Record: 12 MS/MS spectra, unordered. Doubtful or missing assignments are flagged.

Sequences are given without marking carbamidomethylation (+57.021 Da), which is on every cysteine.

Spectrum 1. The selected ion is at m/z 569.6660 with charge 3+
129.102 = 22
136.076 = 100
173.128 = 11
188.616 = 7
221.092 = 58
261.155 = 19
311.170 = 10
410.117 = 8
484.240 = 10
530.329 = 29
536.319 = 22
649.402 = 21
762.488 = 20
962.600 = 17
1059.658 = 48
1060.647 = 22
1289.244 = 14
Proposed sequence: YGVQSIPSLIIFKGGK 90%
PTMs: none
Precursor mass error: -0.3 ppm
Bond coverage: 7 of 15
Protein: Thioredoxin (trxA2, A0A060HW80)
Species: Nitrososphaera viennensis
Assigned peaks:
136.076	Y immonium
221.092	b2
1059.658	y10
530.329	y10++
129.102	y1-H2O
536.319	y5
649.402	y6
762.488	y7
261.155	y3
962.600	y9

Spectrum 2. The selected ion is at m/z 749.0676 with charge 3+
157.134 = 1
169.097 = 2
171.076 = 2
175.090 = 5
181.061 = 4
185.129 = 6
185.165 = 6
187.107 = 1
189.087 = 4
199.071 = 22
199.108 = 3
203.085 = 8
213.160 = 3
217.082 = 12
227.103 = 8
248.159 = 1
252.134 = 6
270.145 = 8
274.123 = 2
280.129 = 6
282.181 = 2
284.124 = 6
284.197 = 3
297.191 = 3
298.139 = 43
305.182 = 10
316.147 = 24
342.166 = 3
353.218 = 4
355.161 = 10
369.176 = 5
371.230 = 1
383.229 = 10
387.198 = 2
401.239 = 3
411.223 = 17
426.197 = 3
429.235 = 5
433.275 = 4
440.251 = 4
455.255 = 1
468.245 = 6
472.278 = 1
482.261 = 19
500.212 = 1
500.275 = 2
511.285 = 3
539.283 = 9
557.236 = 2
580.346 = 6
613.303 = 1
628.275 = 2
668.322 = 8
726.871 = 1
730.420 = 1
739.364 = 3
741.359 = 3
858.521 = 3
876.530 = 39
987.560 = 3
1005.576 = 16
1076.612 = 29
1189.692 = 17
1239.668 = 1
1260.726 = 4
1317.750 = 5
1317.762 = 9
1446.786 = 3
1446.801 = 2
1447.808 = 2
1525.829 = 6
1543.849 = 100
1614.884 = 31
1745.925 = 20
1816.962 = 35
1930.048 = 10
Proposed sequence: ESVIAMAPEGALAEPAKFKGTK 99%
PTMs: none
Precursor mass error: -0.6 ppm
Bond coverage: 17 of 21
Protein: Glucose/ribitol dehydrogenase family protein (sdr-1, A0A060HH82)
Species: Nitrososphaera viennensis
Assigned peaks:
1543.849	y15
298.139	b3-H2O
876.530	y8
1816.962	y18
1614.884	y16
1076.612	y10
316.147	b3
199.071	b2-H2O
1745.925	y17
482.261	b5-H2O
1189.692	y11
411.223	b4-H2O
1005.576	y9
217.082	b2
305.182	y3
1930.048	y19
355.161	internal-APEG
539.283	internal-PEGALA
203.085	internal-AM
227.103	internal-PE
468.245	internal-PEGAL
185.165	internal-VI-CO
1525.829	y15-H2O
185.129	internal-IA
580.346	y5
284.124	internal-PEG
175.090	internal-AM-CO
1317.750	y13
429.235	b4
369.176	internal-AEPA
433.275	y4
1260.726	y12
189.087	a2
213.160	internal-VI
284.197	internal-VIA
858.521	y8-H2O
987.560	y9-H2O
401.239	a4
199.108	internal-PE-CO
297.191	internal-PAK
1447.808	y14 isotope
1446.801	y14
274.123	internal-AMA
169.097	internal-AP
500.275	b5
472.278	a5
613.303	b6-H2O
371.230	internal-SVIA
157.134	internal-IA-CO
187.107	internal-SV
248.159	y2

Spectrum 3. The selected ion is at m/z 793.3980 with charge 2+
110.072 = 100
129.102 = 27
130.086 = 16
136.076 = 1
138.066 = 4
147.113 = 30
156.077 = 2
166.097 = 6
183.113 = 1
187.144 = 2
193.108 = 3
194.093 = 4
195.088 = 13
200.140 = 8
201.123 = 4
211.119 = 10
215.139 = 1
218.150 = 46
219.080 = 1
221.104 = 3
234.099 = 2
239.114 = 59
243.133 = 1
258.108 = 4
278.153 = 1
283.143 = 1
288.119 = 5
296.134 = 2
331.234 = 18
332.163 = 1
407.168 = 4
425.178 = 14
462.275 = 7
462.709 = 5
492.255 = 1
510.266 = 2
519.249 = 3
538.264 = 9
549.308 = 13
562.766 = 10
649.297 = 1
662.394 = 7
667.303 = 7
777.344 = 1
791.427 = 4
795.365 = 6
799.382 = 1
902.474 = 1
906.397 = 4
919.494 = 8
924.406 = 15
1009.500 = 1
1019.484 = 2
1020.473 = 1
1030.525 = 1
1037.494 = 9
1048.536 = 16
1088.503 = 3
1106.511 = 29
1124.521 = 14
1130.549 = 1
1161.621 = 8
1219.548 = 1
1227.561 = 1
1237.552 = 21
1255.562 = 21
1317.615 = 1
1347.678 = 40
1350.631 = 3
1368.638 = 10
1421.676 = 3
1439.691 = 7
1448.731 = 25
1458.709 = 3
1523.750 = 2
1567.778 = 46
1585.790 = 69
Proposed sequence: HTGEIEQELSMIAK 99%
PTMs: none
Precursor mass error: -0.2 ppm
Bond coverage: 13 of 13
Protein: Putative [LysW]-L-2-aminoadipate/[LysW]-L-glutamate phosphate reductase (argC, A0A060HRX8)
Species: Nitrososphaera viennensis
Assigned peaks:
110.072	H immonium
1585.790	prec
239.114	b2
218.150	y2
1347.678	y12
147.113	y1
1106.511	b10-H2O
129.102	y1-H2O
1448.731	y13
1255.562	b11
1237.552	b11-H2O
331.234	y3
1048.536	y9
130.086	y1-NH3
924.406	b8
425.178	b4
1124.521	b10
549.308	y5
1368.638	b12
211.119	a2
562.766	b10++
538.264	b5
1037.494	b9
919.494	y8
200.140	y2-H2O
1161.621	y10
667.303	b6
462.275	y4
1439.691	b13
662.394	y6
795.365	b7
462.709	b8++
288.119	internal-TGE
791.427	y7
906.397	b8-H2O
201.123	y2-NH3
407.168	b4-H2O
258.108	internal-EQ
1421.676	b13-H2O
519.249	b9++
1350.631	b12-H2O
221.104	b2-H2O
510.266	a5
296.134	b3
1019.484	b9-H2O
902.474	y8-NH3
332.163	internal-LSM
1227.561	a11
649.297	b6-H2O
777.344	b7-H2O
243.133	internal-EI
1020.473	b9-NH3
1030.525	y9-H2O
1009.500	a9
215.139	internal-EI-CO
219.080	internal-SM

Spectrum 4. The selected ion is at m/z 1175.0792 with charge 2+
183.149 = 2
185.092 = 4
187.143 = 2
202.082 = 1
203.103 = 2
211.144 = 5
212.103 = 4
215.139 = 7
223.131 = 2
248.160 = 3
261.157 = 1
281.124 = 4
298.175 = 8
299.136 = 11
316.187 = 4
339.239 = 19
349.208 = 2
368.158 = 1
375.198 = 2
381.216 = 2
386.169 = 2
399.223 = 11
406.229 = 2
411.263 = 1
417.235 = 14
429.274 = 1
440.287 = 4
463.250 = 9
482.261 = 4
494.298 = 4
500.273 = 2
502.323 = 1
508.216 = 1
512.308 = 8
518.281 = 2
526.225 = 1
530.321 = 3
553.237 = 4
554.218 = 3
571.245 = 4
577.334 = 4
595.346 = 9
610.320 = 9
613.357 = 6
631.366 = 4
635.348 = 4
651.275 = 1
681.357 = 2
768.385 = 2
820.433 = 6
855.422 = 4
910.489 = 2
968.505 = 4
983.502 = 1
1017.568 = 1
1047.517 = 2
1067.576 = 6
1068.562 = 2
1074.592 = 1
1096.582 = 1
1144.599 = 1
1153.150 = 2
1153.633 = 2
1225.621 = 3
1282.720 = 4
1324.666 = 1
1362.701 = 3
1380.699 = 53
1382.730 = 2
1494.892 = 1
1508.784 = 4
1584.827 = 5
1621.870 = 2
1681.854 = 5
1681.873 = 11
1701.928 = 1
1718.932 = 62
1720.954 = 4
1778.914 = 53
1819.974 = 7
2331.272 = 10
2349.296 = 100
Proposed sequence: ANSPNSPPPYVELYGQFLNNK 99%
PTMs: none
Precursor mass error: +0.1 ppm
Bond coverage: 11 of 20
Protein: Putative CPISPR-associated protein (NVIE_017360, A0A060HKK0)
Species: Nitrososphaera viennensis
Assigned peaks:
1778.914	y15
820.433	y7
1584.827	y13
1681.854	y14
553.237	b6-H2O
571.245	b6
635.348	y5
1225.621	y10
554.218	b6-NH3
375.198	y3
1096.582	y9
983.502	y8
651.275	b7-NH3
261.157	y2
1324.666	y11

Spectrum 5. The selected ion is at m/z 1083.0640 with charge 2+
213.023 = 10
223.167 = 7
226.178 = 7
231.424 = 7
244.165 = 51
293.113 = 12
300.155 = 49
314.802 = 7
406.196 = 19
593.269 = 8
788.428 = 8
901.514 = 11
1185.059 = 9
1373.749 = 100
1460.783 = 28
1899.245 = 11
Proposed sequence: ADIYELSPIFDLGDIKMPK 90%
PTMs: none
Precursor mass error: +0.4 ppm
Bond coverage: 6 of 18
Protein: Putative agmatinase (NVIE_016870, A0A060HS16)
Species: Nitrososphaera viennensis
Assigned peaks:
1373.749	y12
244.165	y2
300.155	b3
1460.783	y13
406.196	internal-IYE
293.113	internal-YE
901.514	y8
788.428	y7

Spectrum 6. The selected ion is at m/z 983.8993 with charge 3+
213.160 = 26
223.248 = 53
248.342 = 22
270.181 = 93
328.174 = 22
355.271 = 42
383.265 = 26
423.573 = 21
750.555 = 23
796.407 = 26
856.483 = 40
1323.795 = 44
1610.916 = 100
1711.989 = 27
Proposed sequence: LVGIISASDVIAVTPDLVDVVSEKAGIIR 60%; else something else 40%
Assigned peaks:
1610.916	y15
270.181	b3
355.271	a4
856.483	b9
383.265	b4
213.160	b2

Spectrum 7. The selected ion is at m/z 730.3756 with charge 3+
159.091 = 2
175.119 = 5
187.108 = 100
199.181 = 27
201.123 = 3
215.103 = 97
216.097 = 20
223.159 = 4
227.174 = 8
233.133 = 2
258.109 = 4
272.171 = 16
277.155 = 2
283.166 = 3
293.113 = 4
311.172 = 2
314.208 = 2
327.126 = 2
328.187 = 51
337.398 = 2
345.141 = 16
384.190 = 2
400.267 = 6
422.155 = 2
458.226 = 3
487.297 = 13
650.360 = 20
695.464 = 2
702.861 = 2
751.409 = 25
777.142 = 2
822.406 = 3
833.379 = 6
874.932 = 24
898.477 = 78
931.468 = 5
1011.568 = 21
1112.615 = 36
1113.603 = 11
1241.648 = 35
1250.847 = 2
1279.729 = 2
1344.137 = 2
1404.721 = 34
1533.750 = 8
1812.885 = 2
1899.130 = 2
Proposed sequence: DVILSQEYETIFTYSKPR 99%
PTMs: none
Precursor mass error: -0.1 ppm
Bond coverage: 15 of 17
Protein: PRC-barrel domain-containing protein (NVIE_018990, A0A060HKY9)
Species: Nitrososphaera viennensis
Assigned peaks:
187.108	a2
215.103	b2
898.477	y7
328.187	b3
1112.615	y9
1241.648	y10
1404.721	y11
199.181	internal-IL-CO
751.409	y6
874.932	y14++
1011.568	y8
650.360	y5
216.097	internal-SQ
272.171	y2
345.141	internal-SQE
487.297	y4
1533.750	y12
227.174	internal-IL
400.267	y3
175.119	y1
931.468	y15++
258.109	internal-QE
293.113	internal-EY
458.226	internal-LSQE
822.406	y13-H2O++
201.123	internal-LS
702.861	y11++
422.155	internal-EYE
314.208	internal-ILS

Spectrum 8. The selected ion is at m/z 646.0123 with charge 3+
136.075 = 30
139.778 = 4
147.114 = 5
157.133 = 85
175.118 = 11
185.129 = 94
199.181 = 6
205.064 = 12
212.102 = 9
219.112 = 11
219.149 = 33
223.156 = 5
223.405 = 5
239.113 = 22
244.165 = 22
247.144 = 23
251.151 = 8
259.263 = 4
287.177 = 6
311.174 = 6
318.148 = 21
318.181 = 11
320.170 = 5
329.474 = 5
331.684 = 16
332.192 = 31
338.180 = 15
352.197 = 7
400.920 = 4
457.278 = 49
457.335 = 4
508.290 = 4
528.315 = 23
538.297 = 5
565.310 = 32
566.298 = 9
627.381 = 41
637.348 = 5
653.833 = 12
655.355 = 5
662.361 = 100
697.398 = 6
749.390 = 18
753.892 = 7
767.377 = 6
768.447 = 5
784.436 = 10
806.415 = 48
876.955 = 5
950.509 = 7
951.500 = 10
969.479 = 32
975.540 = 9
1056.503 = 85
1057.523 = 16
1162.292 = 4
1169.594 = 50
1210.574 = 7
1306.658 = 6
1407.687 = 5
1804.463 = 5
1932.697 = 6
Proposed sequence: ILSDHIEAAMEVVAPNVK 90%
PTMs: none
Precursor mass error: +0.8 ppm
Bond coverage: 7 of 17
Protein: Putative pre-mRNA processing ribonucleoprotein, snoRNA-binding domain (NVIE_017460, A0A060HHE1)
Species: Nitrososphaera viennensis
Assigned peaks:
457.278	y4
627.381	y6
528.315	y5
566.298	b5
950.509	b9
1210.574	b11
199.181	a2
147.114	y1
538.297	a5

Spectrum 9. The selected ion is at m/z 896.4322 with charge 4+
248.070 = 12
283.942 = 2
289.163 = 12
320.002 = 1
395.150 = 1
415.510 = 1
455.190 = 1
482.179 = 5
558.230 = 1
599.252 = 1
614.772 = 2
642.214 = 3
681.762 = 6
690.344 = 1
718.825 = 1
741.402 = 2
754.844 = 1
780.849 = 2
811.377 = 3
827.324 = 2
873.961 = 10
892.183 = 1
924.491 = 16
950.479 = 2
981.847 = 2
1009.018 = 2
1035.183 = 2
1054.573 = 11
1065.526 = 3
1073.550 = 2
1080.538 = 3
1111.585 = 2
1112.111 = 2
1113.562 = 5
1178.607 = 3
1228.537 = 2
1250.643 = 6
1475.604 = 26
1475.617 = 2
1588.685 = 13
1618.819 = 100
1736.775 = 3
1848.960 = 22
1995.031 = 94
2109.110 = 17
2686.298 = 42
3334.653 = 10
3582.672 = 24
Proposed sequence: SCPHCGKEQYDLIFTKPTIFVERTEAGENR 90%
PTMs: only the fixed ones
Precursor mass error: -1.0 ppm
Bond coverage: 11 of 29
Protein: Multifunctional fusion protein (rpoA, A0A060HJ87)
Species: Nitrososphaera viennensis
Assigned peaks:
1618.819	y14
1995.031	y17
1475.604	b12
924.491	y16++
1588.685	b13
289.163	y2
248.070	b2
1054.573	y18++
873.961	y15++
681.762	b11++
482.179	b4
642.214	b5
827.324	b7
892.183	prec-NH3++++
395.150	internal-CPH

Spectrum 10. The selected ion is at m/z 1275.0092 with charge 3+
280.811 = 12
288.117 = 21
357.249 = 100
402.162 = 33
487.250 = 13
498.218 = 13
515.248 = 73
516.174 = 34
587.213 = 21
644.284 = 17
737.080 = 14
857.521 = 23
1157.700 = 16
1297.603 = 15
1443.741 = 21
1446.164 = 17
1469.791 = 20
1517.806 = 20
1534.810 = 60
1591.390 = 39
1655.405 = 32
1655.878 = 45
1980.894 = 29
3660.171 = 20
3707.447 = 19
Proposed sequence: TGENIEIESDQLLLATGRVPNSDTLALDLAGVRVDK 60%; else something else 40%
Assigned peaks:
515.248	b5
402.162	b4
857.521	y8
288.117	b3
644.284	b6
498.218	b5-NH3
487.250	a5

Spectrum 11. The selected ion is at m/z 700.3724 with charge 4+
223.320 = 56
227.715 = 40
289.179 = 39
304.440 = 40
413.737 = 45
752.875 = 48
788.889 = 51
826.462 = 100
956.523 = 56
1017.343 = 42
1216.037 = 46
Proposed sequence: TGLGDVLIGAAAAIADYNGVASASHIKDK 60%; else something else 40%
Assigned peaks:
826.462	b9
956.523	y9
752.875	y14++

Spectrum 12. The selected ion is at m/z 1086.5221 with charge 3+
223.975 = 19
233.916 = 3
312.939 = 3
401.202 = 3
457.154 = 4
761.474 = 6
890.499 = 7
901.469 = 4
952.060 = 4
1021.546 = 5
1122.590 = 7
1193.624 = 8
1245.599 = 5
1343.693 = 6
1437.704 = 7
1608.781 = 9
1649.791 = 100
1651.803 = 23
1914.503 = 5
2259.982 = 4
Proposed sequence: ISAEKGESVQSEYTVPDEDATMEFALALAR 90%
PTMs: none
Precursor mass error: -0.0 ppm
Bond coverage: 10 of 29
Protein: HNH endonuclease 5 domain-containing protein (NVIE_028910, A0A060HVU0)
Species: Nitrososphaera viennensis
Assigned peaks:
1649.791	y15
1608.781	b15
1193.624	y11
1122.590	y10
1437.704	y13
890.499	y8
761.474	y7
1021.546	y9
1245.599	b12
901.469	b9
457.154	internal-PDED
401.202	b4

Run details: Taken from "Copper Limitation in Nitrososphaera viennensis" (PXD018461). The biological source of the sample is Nitrososphaera viennensis EN76. The digesting enzyme was trypsin. Data acquired on Q Exactive Plus. Peaks come from MaxQuant's processed lists, in which most multiply charged fragments are given as 1+.